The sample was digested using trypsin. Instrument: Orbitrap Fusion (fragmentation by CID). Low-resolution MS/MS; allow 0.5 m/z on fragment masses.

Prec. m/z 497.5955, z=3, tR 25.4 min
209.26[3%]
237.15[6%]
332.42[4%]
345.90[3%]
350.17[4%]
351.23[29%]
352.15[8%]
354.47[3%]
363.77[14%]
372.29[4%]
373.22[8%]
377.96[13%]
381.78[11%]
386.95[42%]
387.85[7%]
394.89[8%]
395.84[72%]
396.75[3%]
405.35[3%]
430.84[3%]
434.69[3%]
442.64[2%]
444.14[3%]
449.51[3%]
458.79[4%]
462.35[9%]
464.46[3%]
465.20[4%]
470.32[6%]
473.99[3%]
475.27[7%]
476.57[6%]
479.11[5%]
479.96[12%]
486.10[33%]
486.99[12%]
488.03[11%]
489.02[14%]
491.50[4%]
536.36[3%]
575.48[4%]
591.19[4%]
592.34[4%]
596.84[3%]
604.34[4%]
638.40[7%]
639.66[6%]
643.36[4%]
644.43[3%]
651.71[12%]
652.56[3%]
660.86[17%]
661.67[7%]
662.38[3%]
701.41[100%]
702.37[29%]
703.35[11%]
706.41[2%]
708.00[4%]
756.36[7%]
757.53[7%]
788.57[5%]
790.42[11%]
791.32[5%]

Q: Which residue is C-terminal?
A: Lysine (K).

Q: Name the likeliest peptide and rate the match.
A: GLKEM[Oxidation]QSPESVAAK, probability 99%

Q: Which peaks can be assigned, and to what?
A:
| m/z | ion |
|---|---|
| 701.41 | y(7) |
| 395.84 | b(7)++ |
| 386.95 | b(7)-H2O++ |
| 702.37 | y(7) M+1 |
| 351.23 | y(7)++ |
| 660.86 | y(12)++ |
| 790.42 | b(7) |
| 394.89 | y(8)++ |
| 475.27 | y(5) |
| 791.32 | b(7) M+1 |
| 604.34 | y(6) |
| 458.79 | y(9)++ |
| 596.84 | y(11)++ |

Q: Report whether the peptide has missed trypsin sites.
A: 1; cleavage was missed after K3.